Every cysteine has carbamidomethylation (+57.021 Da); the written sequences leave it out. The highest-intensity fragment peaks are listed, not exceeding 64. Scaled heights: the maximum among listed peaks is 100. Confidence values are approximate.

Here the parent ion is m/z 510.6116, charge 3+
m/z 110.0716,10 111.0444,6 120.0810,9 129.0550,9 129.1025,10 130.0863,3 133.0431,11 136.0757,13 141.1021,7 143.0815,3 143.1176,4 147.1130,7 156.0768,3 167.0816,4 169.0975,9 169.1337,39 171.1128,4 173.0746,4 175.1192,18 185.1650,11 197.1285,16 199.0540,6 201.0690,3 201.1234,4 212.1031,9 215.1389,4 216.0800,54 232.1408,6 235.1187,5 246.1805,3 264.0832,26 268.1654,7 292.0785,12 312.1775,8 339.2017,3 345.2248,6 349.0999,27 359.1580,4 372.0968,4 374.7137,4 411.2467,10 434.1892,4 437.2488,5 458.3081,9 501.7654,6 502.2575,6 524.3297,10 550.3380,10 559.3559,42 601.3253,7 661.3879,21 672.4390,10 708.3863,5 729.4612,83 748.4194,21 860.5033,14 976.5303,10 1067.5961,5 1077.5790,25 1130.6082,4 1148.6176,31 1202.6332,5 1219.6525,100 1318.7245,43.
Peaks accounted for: y1+ = 175.1192; y2+ = 312.1775; y3+ = 411.2467; y4+ = 524.3297; y5+ = 661.3879; y6+ = 748.4194; y6++ = 374.7137; y8+ = 976.5303; y9+ = 1077.5790; y10+ = 1148.6176; y11+ = 1219.6525; y12+ = 1318.7245; y13++ = 708.3863; b2+ = 212.1031; y10-H2O+ = 1130.6082; y11-NH3+ = 1202.6332; y11-H2O++ = 601.3253; internal PVA = 268.1654; internal PVAA = 339.2017; internal AATD = 359.1580; internal SHLV = 437.2488; immonium H = 110.0716
Suggested sequence: (+43.01)-APVAATDISHLVHR
ID confidence: 75%
Next best: another sequence or form, 25%
Neutral mass: 1528.813 Da

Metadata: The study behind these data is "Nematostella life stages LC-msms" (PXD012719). Species of origin: Nematostella vectensis. The protease here was trypsin. Measurements were performed with Q Exactive as the instrument. Where isotope peaks gave a fragment's charge, it was converted to its singly charged m/z.